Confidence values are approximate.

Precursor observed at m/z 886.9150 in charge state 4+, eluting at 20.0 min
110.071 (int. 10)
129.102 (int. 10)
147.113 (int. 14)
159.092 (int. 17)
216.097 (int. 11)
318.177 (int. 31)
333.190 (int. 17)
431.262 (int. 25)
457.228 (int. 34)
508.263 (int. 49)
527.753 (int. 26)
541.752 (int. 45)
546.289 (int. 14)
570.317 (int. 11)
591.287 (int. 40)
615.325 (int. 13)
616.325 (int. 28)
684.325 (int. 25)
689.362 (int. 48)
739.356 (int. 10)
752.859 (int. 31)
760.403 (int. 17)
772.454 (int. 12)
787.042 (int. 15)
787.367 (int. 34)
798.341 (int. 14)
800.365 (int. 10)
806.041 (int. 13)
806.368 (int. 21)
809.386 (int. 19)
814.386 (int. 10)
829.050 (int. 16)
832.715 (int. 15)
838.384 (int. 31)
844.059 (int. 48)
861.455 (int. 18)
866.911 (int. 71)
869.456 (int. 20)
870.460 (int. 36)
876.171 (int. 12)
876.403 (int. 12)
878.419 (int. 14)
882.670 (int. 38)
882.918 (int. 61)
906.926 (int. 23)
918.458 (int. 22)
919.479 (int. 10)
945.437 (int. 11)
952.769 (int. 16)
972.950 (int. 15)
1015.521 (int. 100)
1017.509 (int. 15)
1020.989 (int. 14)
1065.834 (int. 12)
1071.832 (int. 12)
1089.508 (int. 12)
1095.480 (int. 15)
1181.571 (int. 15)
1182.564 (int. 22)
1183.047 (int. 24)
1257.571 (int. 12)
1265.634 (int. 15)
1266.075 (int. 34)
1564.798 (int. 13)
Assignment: TERTQSAGNHVWHIDPDKGNDGNPGTAPSTAWK (prob. 0.90)
PTMs: none
Formula: C151H226N48O52
Mass error: -5.8 ppm
Intensity explained: 59%
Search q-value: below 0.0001
Organism: Akkermansia muciniphila
Neutral mass: 3543.631 Da
Order not shown by the fragments: T1-N9, P16-D17, K18-D21, P28-A31
What each peak is: 110.07: imm H, 129.10: y1-18, 147.11: y1, 159.09: imm W, 216.10: int QS, 333.19: y2, 508.26: y10^2+, 541.75: b10^2+, 591.29: b11^2+, 684.33: b12^2+, 689.36: y6, 752.86: b13^2+, 760.40: y7, 787.04: b21^3+, 806.04: b22^3+, 809.39: b14^2+, 844.06: b23^3+, 861.46: y8, 866.91: b15^2+, 876.40: b24^3+, 882.67: parent-17^4+, 882.92: parent-17^4+ iso1, 906.93: y18^2+, 918.46: y9, 945.44: b9, 952.77: b27^3+, 972.95: b17^2+, 1015.52: y10, 1020.99: y20^2+, 1089.51: y21^2+, 1181.57: b11, 1182.56: y22^2+

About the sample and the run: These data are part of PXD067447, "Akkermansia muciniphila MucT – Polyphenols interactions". The sample comes from Akkermansia muciniphila ATCC BAA-835. The sample: strain: MucT (ATCC BAA-835); material: cells; medium: basal medium; treatment: vehicle control; time: 12 h. Cleavage enzyme: trypsin. Fragmentation was carried out by HCD, with Orbitrap Exploris 480 as the instrument.